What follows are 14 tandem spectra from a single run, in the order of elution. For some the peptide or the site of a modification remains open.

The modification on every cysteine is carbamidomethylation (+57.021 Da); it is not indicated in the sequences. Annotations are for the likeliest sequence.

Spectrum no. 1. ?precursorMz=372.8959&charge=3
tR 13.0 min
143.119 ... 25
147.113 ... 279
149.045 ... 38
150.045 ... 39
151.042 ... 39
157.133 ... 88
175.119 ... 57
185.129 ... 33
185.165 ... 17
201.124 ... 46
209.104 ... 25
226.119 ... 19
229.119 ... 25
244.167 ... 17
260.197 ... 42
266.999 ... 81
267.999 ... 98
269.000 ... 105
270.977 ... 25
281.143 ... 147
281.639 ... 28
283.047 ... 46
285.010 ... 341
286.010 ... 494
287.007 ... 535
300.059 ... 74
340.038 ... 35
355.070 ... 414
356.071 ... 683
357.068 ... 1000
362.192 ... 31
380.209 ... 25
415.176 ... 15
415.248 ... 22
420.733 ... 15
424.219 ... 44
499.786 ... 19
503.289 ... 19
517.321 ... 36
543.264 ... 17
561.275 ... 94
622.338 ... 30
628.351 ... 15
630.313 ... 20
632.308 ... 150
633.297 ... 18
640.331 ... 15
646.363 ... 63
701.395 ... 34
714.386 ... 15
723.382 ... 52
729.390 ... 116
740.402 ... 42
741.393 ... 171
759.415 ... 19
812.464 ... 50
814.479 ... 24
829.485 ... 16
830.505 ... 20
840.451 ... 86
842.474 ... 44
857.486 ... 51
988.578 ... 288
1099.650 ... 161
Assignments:
147.113 y1
260.197 y2
420.733 b8-17(2+)
640.331 b6-17
740.402 b7-18
741.393 b7-17
829.485 a8
840.451 b8-17
857.486 b8
988.578 y9
ID: KTRPSSTVIK, 90%
Modifications: none
Error: -0.3 ppm
Organism: Homo sapiens
Stretches of unproven order: T2-V8

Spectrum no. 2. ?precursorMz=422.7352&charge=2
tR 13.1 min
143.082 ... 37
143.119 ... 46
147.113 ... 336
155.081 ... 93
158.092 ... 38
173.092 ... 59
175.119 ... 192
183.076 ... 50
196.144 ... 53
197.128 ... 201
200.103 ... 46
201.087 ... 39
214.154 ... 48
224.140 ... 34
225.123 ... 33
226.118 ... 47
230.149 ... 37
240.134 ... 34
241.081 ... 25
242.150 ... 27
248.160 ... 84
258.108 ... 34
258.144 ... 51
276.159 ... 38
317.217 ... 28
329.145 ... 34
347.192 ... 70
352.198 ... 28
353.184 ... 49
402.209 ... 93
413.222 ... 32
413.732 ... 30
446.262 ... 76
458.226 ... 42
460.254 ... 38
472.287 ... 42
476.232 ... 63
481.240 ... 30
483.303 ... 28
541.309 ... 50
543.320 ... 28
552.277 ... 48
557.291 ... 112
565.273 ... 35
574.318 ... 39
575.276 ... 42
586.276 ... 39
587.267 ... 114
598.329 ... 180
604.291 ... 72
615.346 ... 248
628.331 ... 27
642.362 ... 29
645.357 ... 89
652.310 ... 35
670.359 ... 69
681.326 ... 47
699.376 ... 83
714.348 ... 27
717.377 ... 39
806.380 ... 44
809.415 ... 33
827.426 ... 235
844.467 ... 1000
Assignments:
158.092 y1-17
175.119 y1
413.732 p-18(2+)
541.309 b5
670.359 b6
844.467 p
ID: RSPSLER, 35% / LRDGVER, 25% / something unlisted, 40%
The evidence is split between these peptides.
Probably mixed in: QLQEAEK, 2+, precursor 423.22. Ions: y1 147.113, b2 242.150, y3 347.192, y4 476.232, y5 604.291, y6 717.377

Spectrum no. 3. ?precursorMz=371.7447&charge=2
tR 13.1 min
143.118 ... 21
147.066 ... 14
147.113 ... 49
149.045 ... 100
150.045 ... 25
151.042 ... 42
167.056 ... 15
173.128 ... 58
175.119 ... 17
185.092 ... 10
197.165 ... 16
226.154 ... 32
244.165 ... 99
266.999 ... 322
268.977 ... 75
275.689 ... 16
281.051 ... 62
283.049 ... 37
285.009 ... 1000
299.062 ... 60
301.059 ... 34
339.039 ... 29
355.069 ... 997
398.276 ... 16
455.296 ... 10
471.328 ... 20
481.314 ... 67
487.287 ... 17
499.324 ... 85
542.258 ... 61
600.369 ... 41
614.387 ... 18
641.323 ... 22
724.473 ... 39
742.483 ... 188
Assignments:
147.113 y1
226.154 y2-18
244.165 y2
471.328 a5
481.314 b5-18
499.324 b5
614.387 y6
742.483 p
ID: KLAVSPK, 90%
Modifications: none
Error: -0.0 ppm
Stretches of unproven order: L2-S5

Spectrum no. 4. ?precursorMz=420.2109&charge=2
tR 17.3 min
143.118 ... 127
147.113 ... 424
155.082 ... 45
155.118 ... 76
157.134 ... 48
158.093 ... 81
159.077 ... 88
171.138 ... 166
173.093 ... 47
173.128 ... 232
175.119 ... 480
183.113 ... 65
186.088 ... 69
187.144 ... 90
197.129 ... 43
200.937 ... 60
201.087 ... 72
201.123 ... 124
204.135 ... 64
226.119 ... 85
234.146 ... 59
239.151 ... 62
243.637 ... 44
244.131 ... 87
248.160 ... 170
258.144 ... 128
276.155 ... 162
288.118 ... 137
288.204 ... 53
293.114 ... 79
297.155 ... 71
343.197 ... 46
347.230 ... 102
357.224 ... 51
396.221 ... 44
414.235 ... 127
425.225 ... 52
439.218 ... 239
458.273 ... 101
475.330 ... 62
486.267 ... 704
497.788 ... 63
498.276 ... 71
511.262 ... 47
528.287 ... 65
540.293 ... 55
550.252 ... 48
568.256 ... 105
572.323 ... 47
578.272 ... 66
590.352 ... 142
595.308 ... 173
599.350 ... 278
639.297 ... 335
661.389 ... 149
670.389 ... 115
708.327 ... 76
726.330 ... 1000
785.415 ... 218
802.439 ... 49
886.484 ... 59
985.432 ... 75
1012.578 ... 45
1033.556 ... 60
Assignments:
147.113 y1
173.128 a2
183.113 b2-18
201.123 b2
258.144 y2-18
276.155 y2
288.118 int SAE
439.218 y3
550.252 y4-18
568.256 y4
639.297 y5
726.330 y6
ID: LSAEYEK, 99%
Modifications: none
Error: -0.0 ppm
Organism: Homo sapiens
Stretches of unproven order: none
Probably mixed in: VRTELADKVTK, 3+, precursor 420.58. Ions: y2 248.160, y3 347.230, b3 357.224, b4 486.267, y5 590.352, b5 599.350, y6 661.389, b6 670.389, b7 785.415, b9 1012.578

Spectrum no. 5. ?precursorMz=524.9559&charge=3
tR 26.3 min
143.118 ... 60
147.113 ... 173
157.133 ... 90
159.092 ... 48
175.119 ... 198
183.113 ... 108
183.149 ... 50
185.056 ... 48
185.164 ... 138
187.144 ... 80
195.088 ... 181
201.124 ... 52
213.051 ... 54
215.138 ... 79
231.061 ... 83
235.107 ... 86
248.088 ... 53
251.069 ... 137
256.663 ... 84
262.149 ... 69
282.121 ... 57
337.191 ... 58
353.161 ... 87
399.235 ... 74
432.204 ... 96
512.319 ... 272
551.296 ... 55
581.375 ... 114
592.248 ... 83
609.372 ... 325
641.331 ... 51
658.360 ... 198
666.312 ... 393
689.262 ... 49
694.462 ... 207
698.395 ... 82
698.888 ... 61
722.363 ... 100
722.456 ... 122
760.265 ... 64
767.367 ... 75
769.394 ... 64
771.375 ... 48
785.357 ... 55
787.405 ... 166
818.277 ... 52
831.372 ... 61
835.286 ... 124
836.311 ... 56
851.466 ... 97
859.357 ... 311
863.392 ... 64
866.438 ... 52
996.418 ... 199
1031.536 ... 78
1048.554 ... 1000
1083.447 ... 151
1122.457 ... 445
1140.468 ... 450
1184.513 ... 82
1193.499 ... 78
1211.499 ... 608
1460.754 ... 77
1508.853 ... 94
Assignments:
147.113 y1
215.138 a2
256.663 b4(2+)
399.235 b3
512.319 b4
551.296 y4
581.375 a5
609.372 b5
658.360 y6-64
694.462 a6
722.363 y6
722.456 b6
787.405 y7-64
ID: IERLPLEGNTM(ox)RK, 90%
Modifications: oxidation on M11
Error: +0.3 ppm
Organism: Homo sapiens
Stretches of unproven order: I1-R3, G8-N9, T10-R12
Probably mixed in: HGSYEDAVHSGALND, 3+, precursor 524.56. Ions: b2 195.088, y2 248.088, b3 282.121, b8 859.357, b9 996.418, b10 1083.447, b11 1140.468

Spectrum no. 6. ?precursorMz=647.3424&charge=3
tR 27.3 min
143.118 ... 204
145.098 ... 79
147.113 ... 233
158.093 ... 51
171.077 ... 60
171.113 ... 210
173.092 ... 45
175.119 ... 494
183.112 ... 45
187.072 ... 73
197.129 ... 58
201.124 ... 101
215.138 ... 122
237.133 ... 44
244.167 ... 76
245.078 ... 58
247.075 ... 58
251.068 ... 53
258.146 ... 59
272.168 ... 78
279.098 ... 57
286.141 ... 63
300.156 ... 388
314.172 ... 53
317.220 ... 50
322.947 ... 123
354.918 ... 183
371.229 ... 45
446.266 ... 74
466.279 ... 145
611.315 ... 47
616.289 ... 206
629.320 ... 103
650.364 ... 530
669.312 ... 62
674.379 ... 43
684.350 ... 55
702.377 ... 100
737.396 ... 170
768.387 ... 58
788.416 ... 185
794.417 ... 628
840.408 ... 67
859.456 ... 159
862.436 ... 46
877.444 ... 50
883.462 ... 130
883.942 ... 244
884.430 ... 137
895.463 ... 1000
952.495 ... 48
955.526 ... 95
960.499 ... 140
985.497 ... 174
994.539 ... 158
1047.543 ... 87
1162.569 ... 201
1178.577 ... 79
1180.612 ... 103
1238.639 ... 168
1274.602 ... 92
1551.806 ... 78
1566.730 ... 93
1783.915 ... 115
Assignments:
158.093 y1-17
175.119 y1
611.315 b11-17(2+)
684.350 b12(2+)
702.377 y6
883.462 b16(2+)
883.942 y16-17(2+)
955.526 b8
985.497 y9
1238.639 b11
1551.806 b14
1783.915 y16
ID: RYAHLSARPADEIAVDR, 90%
Modifications: none
Error: +1.5 ppm
Organism: Homo sapiens
Stretches of unproven order: Y2-R8, P9-D11, I13-A14, V15-D16
Probably mixed in: LGEVTGSPSPPPR, 2+, precursor 647.34. Ions: b2 171.113, b3 300.156, y4 466.279, y6 650.364, y7 737.396, y8 794.417, y9 895.463, y10 994.539

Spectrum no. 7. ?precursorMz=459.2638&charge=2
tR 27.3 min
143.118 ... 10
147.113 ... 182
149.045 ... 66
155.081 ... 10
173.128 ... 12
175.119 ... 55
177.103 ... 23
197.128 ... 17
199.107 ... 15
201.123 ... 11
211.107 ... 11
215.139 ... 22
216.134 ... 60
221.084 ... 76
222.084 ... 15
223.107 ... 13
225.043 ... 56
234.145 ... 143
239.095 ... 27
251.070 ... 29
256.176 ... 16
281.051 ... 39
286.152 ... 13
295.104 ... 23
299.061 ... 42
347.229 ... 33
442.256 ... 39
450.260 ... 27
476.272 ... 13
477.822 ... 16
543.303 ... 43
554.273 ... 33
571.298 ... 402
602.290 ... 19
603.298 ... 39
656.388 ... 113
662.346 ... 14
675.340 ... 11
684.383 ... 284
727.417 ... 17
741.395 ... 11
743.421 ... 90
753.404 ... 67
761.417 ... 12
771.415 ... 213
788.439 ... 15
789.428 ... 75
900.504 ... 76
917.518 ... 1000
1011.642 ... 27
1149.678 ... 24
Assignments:
147.113 y1
173.128 int LS-28
201.123 int LS
216.134 y2-18
234.145 y2
256.176 b2
286.152 b4(2+)
347.229 y3
442.256 b3
450.260 p-18(2+)
476.272 y4
543.303 a4
554.273 b4-17
571.298 b4
656.388 a5
662.346 y5
684.383 b5
743.421 a6
753.404 b6-18
761.417 y6
771.415 b6
917.518 p
ID: RVWELSK, 99%
Modifications: none
Error: -0.0 ppm
Stretches of unproven order: none

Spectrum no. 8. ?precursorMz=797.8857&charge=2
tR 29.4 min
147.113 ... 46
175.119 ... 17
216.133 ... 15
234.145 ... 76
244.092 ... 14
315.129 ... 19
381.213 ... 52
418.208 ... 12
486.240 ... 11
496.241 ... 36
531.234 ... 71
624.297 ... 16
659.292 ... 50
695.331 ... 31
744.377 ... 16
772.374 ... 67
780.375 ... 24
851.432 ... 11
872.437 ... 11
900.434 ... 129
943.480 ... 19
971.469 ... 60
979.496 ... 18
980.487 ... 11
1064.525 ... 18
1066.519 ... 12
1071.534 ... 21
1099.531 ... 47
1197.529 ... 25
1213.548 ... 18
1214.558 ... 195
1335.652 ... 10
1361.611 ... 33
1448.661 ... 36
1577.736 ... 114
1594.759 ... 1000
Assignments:
147.113 y1
216.133 y2-18
234.145 y2
244.092 int QD
315.129 int AQD
381.213 y3
486.240 b8(2+)
496.241 y4
531.234 b4
624.297 y5
659.292 b5
695.331 y6
744.377 a6
772.374 b6
872.437 a7
900.434 b7
943.480 a8
971.469 b8
1071.534 a9
1099.531 b9
1197.529 b10-17
1214.558 b10
1448.661 b12
1594.759 p
ID: RMQDQLQAQDFSK, 99%
Modifications: none
Error: -0.1 ppm
Organism: Homo sapiens
Stretches of unproven order: R1-D4

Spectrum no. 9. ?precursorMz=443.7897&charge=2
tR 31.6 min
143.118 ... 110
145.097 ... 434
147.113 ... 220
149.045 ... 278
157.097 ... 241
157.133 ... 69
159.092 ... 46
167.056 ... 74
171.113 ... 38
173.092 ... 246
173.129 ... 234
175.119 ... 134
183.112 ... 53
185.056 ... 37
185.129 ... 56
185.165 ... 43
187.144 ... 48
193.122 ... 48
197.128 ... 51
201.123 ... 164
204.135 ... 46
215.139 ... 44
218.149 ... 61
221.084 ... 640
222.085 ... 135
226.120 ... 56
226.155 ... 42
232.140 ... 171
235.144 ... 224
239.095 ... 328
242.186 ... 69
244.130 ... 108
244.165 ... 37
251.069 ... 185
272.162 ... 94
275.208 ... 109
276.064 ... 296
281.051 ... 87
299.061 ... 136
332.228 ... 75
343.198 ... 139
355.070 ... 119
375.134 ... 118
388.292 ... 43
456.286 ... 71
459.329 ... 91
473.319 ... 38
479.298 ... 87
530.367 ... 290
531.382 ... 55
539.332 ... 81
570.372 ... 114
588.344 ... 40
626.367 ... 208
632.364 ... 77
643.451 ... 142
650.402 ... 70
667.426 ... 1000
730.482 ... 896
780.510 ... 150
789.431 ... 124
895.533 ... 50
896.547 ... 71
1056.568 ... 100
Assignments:
147.113 y1
157.097 b2
275.208 y2
388.292 y3
730.482 y6
ID: GVKDVLKK, 90%
Modifications: none
Error: +0.1 ppm
Organism: Homo sapiens
Stretches of unproven order: G1-V2, K3-V5
Probably mixed in: TAVCDIPPRGLK, 3+, precursor 442.91. Ions: b2 173.092, b3 272.162, y4 473.319, y5 570.372, y6 667.426, y7 780.510, y8 895.533

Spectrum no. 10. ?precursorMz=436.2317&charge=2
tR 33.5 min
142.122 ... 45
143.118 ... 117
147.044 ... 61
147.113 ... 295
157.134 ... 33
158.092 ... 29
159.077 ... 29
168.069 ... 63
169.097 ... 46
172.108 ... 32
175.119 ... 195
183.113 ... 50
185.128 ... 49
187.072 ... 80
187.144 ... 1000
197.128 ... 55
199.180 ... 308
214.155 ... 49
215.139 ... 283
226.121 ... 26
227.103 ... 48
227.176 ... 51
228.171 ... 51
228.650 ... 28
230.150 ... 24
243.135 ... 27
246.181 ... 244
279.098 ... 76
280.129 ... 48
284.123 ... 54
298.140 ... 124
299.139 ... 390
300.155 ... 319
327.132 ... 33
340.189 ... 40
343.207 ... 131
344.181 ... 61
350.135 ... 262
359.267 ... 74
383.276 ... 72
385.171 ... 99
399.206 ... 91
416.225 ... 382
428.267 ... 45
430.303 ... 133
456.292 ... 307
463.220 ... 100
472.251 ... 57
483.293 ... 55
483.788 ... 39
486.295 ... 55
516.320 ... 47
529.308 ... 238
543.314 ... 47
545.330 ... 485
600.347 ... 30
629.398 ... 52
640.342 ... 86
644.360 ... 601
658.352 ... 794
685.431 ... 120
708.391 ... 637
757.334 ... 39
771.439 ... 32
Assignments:
147.113 y1
228.171 y2-18
246.181 y2
299.139 a2
300.155 int DAL
327.132 b2
350.135 int YDA
359.267 y3
430.303 y4
463.220 int YDAL
545.330 y5
708.391 y6
ID: YYDALVK, 99%
Modifications: none
Error: +0.1 ppm
Organism: Homo sapiens
Stretches of unproven order: none
Probably mixed in: TIELPSGR, 2+, precursor 436.75. Ions: y1 175.119, b2 215.139, b3 344.181, y4 416.225, y5 529.308, y6 658.352, y7 771.439

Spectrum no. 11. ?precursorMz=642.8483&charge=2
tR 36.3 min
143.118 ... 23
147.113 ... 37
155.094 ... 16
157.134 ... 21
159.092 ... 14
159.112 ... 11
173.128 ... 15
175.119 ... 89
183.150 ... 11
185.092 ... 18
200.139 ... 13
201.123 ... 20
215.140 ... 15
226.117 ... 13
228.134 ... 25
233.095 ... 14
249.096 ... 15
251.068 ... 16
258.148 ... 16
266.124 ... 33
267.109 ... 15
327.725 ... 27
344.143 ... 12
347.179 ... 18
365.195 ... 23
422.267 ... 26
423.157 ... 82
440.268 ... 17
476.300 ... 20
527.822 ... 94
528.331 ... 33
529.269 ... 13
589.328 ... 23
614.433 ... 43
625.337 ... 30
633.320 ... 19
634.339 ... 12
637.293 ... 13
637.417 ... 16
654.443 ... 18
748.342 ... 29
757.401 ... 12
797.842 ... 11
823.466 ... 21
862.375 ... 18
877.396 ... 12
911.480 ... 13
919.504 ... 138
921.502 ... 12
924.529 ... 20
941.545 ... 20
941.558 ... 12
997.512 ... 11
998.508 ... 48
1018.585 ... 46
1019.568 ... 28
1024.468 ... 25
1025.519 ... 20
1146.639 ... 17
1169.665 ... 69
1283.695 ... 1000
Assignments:
175.119 y1
327.725 y5(2+)
344.143 b3
527.822 y9(2+)
634.339 p-17(2+)
637.417 y5-17
654.443 y5
924.529 y8-17
941.558 y8
1169.665 y10
ID: DDITGEPLIRR, 99%
Modifications: none
Error: -1.0 ppm
Organism: Homo sapiens
Stretches of unproven order: T4-E6, P7-R10

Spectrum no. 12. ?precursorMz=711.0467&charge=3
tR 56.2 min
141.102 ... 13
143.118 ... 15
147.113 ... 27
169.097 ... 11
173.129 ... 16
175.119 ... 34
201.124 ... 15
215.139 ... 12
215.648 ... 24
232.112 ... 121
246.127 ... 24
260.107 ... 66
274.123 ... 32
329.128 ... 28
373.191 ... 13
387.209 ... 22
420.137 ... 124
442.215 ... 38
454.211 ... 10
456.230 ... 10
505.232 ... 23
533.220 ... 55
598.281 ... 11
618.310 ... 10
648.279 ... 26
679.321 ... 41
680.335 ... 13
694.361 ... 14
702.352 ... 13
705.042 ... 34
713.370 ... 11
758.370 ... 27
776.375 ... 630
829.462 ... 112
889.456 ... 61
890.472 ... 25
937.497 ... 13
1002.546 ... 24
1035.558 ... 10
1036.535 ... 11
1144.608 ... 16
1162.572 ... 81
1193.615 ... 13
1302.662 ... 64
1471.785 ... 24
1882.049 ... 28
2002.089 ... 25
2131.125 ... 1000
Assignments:
175.119 y1
215.648 y3(2+)
705.042 p-18(3+)
713.370 y6-17
829.462 y7
1144.608 y10
1302.662 b11
1471.785 y13
2002.089 y17
2131.125 p
ID: EFVQRVVESLDVGQDRVR, 90%
Modifications: none
Error: +0.0 ppm
Organism: Homo sapiens
Stretches of unproven order: F2-R5, V6-E8, S9-D11, V12-D15, R16-V17
Probably mixed in: CVCLLPPQCFK, 2+, precursor 711.34. Ions: y1 147.113, b2 260.107, b3 420.137, y3 454.211, b4 533.220, y5 679.321, y6 776.375, y7 889.456, y8 1002.546, y9 1162.572

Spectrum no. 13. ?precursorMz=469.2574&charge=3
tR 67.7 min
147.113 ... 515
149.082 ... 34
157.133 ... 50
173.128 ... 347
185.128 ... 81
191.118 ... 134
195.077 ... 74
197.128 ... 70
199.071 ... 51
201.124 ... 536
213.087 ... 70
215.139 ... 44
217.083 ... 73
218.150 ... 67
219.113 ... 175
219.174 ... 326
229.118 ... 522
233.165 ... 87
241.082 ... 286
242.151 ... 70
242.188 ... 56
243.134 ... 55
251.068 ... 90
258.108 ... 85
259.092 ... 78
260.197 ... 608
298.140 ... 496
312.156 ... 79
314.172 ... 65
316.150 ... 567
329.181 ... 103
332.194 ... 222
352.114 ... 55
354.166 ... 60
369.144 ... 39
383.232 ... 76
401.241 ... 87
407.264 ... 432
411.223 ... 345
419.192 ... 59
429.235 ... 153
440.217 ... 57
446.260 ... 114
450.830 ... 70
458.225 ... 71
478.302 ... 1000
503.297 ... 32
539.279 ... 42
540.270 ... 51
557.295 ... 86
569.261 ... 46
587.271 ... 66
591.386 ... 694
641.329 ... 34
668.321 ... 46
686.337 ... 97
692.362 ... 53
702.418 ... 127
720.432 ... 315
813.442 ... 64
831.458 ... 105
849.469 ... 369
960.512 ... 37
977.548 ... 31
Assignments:
147.113 y1
157.133 int IA-28
185.128 int IA
191.118 int AF-28
199.071 int ES-18
201.124 a2
215.139 int EI-28
217.083 int ES
219.113 int AF
229.118 b2
241.082 int EE-18
242.151 int LQ
242.188 y2-18
243.134 int EI
258.108 int QE
259.092 int EE
260.197 y2
298.140 b3-18
314.172 int EIA
316.150 b3
329.181 int SLQ
332.194 int IAF
401.241 a4
407.264 y3
411.223 b4-18
429.235 b4
458.225 int ESLQ
478.302 y4
539.279 b5-18
540.270 b5-17
557.295 b5
591.386 y5
668.321 b6-18
686.337 b6
702.418 y6-18
720.432 y6
831.458 y7-18
849.469 y7
960.512 y8-17
ID: VESLQEEIAFLK, 99%
Modifications: none
Error: +0.2 ppm
Organism: Homo sapiens
Stretches of unproven order: V1-E2

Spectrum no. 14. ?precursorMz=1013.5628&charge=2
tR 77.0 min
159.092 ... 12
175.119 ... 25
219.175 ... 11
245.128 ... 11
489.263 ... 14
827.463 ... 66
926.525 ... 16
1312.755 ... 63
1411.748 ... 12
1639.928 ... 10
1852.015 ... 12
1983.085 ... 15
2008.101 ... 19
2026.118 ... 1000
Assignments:
175.119 y1
827.463 b8
926.525 b17(2+)
1312.755 y11
1639.928 y14
1852.015 b17
2026.118 p
ID: VTGEVLDILTRLPESVER, 60% / something unlisted, 40%

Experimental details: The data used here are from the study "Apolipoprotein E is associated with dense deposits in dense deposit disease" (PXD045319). This sample is of Homo sapiens origin. Sample details: material: laser-microdissected glomeruli (FFPE kidney biopsy); clinical group: C3 glomerulonephritis. The peptides come from proteins digested with trypsin.